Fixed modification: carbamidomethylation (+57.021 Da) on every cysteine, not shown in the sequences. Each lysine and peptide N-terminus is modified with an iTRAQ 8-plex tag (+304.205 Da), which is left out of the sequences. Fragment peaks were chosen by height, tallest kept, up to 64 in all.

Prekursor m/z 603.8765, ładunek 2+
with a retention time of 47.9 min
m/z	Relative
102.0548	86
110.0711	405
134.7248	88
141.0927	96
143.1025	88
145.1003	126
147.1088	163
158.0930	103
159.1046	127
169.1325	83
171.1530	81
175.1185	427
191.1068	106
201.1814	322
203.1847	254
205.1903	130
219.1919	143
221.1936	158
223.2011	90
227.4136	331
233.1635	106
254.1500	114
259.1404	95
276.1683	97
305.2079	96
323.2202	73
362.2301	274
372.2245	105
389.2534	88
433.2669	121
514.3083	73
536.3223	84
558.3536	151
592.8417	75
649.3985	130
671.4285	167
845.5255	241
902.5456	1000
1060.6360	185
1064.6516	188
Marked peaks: 175.1185 is y1, 276.1683 is y2, 389.2534 is y3, 536.3223 is y4, 649.3985 is y5, 845.5255 is y7, 362.2301 is b1, 558.3536 is b3, 671.4285 is b4, 158.0930 is y1-NH3, 259.1404 is y2-NH3, 372.2245 is y3-NH3
Putative peptide: GPVLFLTR
Conf.: secure, 99%
Modified residues: only the fixed ones
Formula: C50[13C]7H95N14[15N]O13
Error: -4.5 ppm
Explained intensity: 29%
Bonds covered: 6 of 7
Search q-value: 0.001
Measured neutral mass: 1205.738 Da

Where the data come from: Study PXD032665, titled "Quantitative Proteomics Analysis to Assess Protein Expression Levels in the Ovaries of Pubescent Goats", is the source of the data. The sample comes from Capra hircus. The sample: strain: Anhui white goat; material: ovary; itraq mix: prepubertal and pubertal ovaries. Proteolytic enzyme: trypsin. For these measurements the instrument was Q Exactive HF.